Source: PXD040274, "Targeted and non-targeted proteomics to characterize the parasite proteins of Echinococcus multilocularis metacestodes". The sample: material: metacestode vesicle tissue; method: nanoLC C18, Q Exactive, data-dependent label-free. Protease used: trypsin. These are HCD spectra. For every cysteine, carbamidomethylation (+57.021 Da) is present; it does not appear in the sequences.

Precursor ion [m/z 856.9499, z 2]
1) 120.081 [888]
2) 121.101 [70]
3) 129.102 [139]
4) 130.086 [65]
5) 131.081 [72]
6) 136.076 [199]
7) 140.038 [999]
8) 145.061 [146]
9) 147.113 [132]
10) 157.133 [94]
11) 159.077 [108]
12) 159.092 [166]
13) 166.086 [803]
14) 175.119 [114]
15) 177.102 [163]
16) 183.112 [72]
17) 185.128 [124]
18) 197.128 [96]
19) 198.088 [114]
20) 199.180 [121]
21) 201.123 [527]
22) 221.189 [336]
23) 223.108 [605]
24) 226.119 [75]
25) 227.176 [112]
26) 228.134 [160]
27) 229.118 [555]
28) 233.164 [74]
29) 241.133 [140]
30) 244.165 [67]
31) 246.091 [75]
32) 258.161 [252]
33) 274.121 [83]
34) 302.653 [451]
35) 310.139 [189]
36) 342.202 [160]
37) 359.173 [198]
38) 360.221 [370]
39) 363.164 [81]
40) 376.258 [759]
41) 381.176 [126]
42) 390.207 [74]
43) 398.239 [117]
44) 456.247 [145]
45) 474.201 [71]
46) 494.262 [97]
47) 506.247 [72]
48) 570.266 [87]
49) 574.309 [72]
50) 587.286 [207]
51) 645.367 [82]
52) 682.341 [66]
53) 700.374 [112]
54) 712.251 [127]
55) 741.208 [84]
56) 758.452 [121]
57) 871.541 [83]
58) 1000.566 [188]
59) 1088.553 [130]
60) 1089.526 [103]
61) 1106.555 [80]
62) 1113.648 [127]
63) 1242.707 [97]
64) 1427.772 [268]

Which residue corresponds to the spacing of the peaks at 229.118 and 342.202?
The spacing of 113.084 matches leucine or isoleucine (L/I), whose residue mass is 113.084.

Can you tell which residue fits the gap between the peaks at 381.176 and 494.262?
The separation is 113.086, consistent with leucine or isoleucine (L/I) at residue mass 113.084.

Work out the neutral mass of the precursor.
That works out to 1711.885 Da: (m/z − 1.00728) × 2.

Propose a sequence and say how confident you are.
DLINMLFSTALLASGF, probability 99%

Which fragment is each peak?
imm. F	120.08
y1	166.09
a2	201.12
y2	223.11
b2	229.12
y3	310.14
b3	342.20
int(INM)	359.17
y4-H2O	363.16
y4	381.18
b4	456.25
y5	494.26
int(NMLF)	506.25
b5-NH3	570.27
b5	587.29
b6	700.37
b10-H2O	1088.55
b10-NH3	1089.53
b10	1106.56

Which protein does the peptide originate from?
Heat shock protein 90 (EmuJ_000008700, A0A087VWA8), residues 142 to 157.

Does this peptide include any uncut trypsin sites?
Missed sites: 0.

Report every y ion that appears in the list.
y1, y2, y3, y4 and y5.